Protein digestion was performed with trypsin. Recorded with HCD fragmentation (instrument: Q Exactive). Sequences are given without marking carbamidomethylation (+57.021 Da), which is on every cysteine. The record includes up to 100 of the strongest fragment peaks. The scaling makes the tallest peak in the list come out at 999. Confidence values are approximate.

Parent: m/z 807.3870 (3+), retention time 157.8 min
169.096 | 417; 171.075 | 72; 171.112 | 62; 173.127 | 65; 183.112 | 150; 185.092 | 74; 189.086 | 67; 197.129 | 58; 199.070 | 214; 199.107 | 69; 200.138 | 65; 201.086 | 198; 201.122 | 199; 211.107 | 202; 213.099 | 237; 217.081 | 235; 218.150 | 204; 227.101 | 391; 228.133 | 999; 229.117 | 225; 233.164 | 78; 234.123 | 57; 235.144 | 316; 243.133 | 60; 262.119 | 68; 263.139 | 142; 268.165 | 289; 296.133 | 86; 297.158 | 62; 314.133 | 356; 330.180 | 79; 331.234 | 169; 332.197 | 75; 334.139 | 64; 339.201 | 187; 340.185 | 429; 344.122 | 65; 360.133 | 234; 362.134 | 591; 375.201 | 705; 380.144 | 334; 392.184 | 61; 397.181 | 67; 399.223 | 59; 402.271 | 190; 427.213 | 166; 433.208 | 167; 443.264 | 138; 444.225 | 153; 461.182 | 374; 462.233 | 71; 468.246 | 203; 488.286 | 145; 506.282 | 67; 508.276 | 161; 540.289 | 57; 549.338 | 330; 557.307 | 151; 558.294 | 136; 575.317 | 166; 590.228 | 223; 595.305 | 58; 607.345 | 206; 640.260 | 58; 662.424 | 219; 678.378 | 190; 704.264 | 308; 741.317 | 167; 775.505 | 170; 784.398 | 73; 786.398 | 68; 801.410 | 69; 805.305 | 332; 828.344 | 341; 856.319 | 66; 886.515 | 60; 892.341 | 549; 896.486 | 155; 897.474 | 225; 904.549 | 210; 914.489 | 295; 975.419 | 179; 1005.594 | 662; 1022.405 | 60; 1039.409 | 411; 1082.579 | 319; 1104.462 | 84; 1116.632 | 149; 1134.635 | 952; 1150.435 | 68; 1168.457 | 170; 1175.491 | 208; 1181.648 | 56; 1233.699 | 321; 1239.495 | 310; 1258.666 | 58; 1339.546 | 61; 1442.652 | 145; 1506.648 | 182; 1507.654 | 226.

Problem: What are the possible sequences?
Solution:
1) LNFLSPELPAVAEFSTNETM[Oxidation]GH (99%)

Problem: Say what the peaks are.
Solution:
213.099  y2
360.133  y3
461.182  y4
590.228  y5
704.264  y6
805.305  y7
892.341  y8
1039.409  y9
1168.457  y10
1239.495  y11
1506.648  y14
228.133  b2
375.201  b3
488.286  b4
575.317  b5
801.410  b7
914.489  b8
1082.579  b10
1181.648  b11
296.133  y3-CH4SO
397.181  y4-CH4SO
344.122  y6-NH3++
741.317  y7-CH4SO
828.344  y8-CH4SO
975.419  y9-CH4SO
1104.462  y10-CH4SO
1150.435  y10-H2O
1175.491  y11-CH4SO
1442.652  y14-CH4SO
211.107  b2-NH3
557.307  b5-H2O
558.294  b5-NH3
784.398  b7-NH3
896.486  b8-H2O
897.474  b8-NH3
200.138  a2
268.165  internal PAV
314.133  internal SPE
339.201  internal PAVA
340.185  internal PEL
462.233  internal NFLS
468.246  internal PAVAE
508.276  internal PELPA
607.345  internal PELPAV
1507.654  y14 13C